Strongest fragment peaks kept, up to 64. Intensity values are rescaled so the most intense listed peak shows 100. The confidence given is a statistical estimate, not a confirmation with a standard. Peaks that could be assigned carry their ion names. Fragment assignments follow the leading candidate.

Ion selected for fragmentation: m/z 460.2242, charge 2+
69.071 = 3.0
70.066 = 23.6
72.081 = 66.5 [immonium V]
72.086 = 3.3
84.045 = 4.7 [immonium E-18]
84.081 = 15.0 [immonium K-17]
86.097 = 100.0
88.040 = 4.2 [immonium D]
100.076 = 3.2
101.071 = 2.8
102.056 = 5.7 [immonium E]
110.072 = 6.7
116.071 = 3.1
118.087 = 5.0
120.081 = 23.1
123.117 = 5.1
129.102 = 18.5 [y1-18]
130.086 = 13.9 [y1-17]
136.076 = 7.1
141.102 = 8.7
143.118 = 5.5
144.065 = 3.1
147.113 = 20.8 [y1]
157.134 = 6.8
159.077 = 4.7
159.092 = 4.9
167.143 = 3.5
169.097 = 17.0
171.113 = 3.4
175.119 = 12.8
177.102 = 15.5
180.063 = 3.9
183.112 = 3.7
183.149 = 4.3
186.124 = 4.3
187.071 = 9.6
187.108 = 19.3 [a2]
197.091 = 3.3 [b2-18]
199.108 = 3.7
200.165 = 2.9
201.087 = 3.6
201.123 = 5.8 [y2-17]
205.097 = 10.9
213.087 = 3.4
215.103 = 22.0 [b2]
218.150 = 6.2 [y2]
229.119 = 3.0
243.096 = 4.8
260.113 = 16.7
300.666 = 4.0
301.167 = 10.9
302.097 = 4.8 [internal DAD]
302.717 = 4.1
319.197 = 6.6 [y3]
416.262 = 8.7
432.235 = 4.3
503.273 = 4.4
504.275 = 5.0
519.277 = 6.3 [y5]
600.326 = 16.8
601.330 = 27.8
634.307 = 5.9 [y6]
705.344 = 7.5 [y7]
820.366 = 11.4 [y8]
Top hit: VDADAETAK
Confidence: secure, 99%
Alternative assignments: none
Chemical formula: C37H62N10O17
Theoretical neutral mass: 918.4294 Da
Error: +4.8 ppm
Intensity explained: 36%
Bond coverage: 7 of 8
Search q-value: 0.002
Protein's organism: Caenorhabditis elegans
Neutral mass: 918.434 Da
Peptide ends: one end was not made by the enzyme
Order taken from the database: A5-E6

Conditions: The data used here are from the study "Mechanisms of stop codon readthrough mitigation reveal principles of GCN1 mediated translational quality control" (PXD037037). Organisms in this study: Caenorhabditis elegans and Homo sapiens. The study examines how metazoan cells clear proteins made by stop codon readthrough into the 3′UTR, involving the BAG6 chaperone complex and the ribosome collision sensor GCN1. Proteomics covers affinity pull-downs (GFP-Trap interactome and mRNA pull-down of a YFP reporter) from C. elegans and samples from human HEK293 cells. The digest was prepared with trypsin. These are HCD spectra acquired on Q Exactive HF.